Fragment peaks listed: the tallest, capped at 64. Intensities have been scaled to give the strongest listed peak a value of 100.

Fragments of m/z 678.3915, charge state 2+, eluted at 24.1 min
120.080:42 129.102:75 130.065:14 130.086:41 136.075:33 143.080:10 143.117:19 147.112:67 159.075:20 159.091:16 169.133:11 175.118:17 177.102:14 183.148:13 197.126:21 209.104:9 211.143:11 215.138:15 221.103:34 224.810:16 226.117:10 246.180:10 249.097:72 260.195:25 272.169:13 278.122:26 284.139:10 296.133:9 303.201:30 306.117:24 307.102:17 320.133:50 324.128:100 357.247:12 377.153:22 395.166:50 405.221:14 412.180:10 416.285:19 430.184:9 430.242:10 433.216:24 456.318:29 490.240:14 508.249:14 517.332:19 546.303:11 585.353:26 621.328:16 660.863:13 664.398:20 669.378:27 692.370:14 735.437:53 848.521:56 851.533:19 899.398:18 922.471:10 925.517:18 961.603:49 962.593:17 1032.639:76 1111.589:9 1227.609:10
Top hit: [+57.0215]-EHALLAFTLGVK
Match probability: 70%
Close rivals: E[+57.0215]HALLAFTLGVK, probability 15%
Neutral mass: 1354.768 Da
Labelled peaks for the leading candidate:
120.080	F immonium
129.102	y1-H2O
130.086	y1-NH3
147.112	y1
159.075	a1
197.126	TL-H2O internal
209.104	HA internal
215.138	TL internal
246.180	y2
296.133	a2
303.201	y3
306.117	b2-H2O
324.128	b2
377.153	b3-H2O
395.166	b3
416.285	y4
490.240	b4-H2O
508.249	b4
517.332	y5
585.353	y11++
621.328	b5
664.398	y6
669.378	prec-H2O++
692.370	b6
735.437	y7
848.521	y8
922.471	b8-H2O
961.603	y9
1032.639	y10

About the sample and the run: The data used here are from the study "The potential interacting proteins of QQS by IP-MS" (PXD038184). The sample analysed here came from Arabidopsis thaliana. Recorded for this sample: material: anthers; time: flower stage 12-15; extract: immunoprecipitate. enzyme=trypsin. Mass spectrometer: LTQ. Fragmentation method: HCD.